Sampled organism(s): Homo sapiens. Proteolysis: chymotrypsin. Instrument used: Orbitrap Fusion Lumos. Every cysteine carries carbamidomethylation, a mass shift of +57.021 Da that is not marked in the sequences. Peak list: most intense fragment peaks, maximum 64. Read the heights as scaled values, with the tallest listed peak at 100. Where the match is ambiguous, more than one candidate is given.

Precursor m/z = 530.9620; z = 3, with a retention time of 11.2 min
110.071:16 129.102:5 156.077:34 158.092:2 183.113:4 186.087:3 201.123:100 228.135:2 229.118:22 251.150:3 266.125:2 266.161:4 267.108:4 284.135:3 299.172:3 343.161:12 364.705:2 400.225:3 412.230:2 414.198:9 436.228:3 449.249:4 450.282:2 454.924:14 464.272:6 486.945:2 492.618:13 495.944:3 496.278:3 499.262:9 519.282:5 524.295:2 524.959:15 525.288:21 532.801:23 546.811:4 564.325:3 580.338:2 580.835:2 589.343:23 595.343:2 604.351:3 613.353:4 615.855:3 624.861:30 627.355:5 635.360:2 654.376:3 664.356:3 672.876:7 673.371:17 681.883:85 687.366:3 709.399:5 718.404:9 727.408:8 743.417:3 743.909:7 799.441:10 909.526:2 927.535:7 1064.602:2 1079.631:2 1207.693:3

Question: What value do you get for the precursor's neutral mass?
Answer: 1589.864 Da, found by subtracting 1.00728 from the m/z and multiplying the difference by 3.

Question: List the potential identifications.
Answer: DLNALHKATKSKQH
Est. probability: 99%

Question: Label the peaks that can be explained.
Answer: 110.071 -> imm(H), 156.077 -> y1, 158.092 -> internal-NA-CO, 186.087 -> internal-NA, 201.123 -> a2, 228.135 -> internal-LN, 229.118 -> b2, 251.150 -> internal-LH, 266.125 -> y2-H2O, 266.161 -> internal-HK, 267.108 -> y2-NH3, 284.135 -> y2, 299.172 -> internal-LNA, 343.161 -> b3, 364.705 -> y6^2+, 400.225 -> y7^2+, 412.230 -> y3, 414.198 -> b4, 436.228 -> internal-NALH, 450.282 -> internal-ALHK, 454.924 -> y12^3+, 464.272 -> y8^2+, 492.618 -> y13^3+, 499.262 -> y4, 524.959 -> precursor-H2O^3+, 525.288 -> precursor-NH3^3+, 532.801 -> y9^2+, 546.811 -> b10^2+, 580.338 -> y10-H2O^2+, 580.835 -> y10-NH3^2+, 589.343 -> y10^2+, 615.855 -> y11-H2O^2+, 624.861 -> y11^2+, 627.355 -> y5, 654.376 -> b12^2+, 672.876 -> y12-H2O^2+, 673.371 -> y12-NH3^2+, 681.883 -> y12^2+, 709.399 -> b13-H2O^2+, 718.404 -> b13^2+, 799.441 -> y7, 909.526 -> y8-H2O, 927.535 -> y8, 1064.602 -> y9